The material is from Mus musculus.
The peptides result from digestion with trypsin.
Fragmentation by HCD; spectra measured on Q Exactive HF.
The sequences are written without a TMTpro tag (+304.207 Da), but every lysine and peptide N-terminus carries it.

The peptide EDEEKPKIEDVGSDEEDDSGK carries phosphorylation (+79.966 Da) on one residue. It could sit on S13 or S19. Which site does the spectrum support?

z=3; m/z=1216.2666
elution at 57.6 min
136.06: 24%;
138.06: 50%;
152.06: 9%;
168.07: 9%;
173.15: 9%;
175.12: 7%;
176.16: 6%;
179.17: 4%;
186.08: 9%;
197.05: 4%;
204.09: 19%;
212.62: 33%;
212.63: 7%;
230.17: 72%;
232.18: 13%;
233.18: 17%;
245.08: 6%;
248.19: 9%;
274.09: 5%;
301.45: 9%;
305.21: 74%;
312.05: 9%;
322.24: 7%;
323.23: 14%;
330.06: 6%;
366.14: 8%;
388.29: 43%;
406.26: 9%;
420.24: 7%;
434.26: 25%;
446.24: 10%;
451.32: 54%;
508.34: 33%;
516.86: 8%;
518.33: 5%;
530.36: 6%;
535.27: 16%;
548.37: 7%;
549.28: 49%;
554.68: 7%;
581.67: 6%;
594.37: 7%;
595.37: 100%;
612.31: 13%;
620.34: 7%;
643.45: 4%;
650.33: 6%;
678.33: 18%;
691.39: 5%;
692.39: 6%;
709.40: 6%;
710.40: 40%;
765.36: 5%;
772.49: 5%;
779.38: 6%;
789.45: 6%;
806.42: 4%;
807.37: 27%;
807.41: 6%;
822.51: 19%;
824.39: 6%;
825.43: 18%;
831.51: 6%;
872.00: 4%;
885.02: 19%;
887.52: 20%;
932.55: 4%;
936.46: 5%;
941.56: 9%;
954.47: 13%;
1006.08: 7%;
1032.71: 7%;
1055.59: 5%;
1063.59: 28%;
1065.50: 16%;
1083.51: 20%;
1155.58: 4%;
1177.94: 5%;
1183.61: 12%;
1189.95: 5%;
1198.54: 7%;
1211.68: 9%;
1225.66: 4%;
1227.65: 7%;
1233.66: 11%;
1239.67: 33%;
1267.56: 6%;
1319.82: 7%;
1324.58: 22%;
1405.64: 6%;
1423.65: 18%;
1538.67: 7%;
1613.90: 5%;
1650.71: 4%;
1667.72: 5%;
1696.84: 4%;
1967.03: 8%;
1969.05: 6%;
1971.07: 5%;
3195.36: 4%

Ion evidence (y3 at 595.37, y4 at 710.40 and y7 at 1083.51) fits S13, not S19. The peptide is EDEEKPKIEDVGS(+79.97)DEEDDSGK; the site is S13.

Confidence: highly likely
Peak labels: y3 = 595.37, whole tag = 305.21, y1 = 451.32, b2 = 549.28, y4 = 710.40, y2 = 508.34, b5 = 1239.67, b10^2+ = 1063.59, b4 = 807.37, b1 = 434.26, y10-H3PO4 = 1324.58, internal-PKIED = 887.52, y7 = 1083.51, b7^2+ = 885.02, b3 = 678.33, y5 = 825.43, y11-H3PO4 = 1423.65, y7-H2O = 1065.50, y6 = 954.47, parent-H3PO4^3+ = 1183.61, b14-H3PO4^2+ = 1233.66, a5 = 1211.68, b8^2+ = 941.56, a1 = 406.26, b5^2+ = 620.34, y12-H3PO4 = 1538.67, b9^2+ = 1006.08, y8 = 1198.54, y4-H2O = 692.39, a3 = 650.33, y5-H2O = 807.41, internal-KP = 530.36, y9-H3PO4 = 1267.56, internal-DE = 245.08, a4 = 779.38, y6-H2O = 936.46, internal-PKIE = 772.49, y13-H3PO4 = 1667.72, internal-EEK = 691.39, y16-H3PO4^2+ = 1155.58, internal-PKI = 643.45, internal-DEEK = 806.42, b8-H2O^2+ = 932.55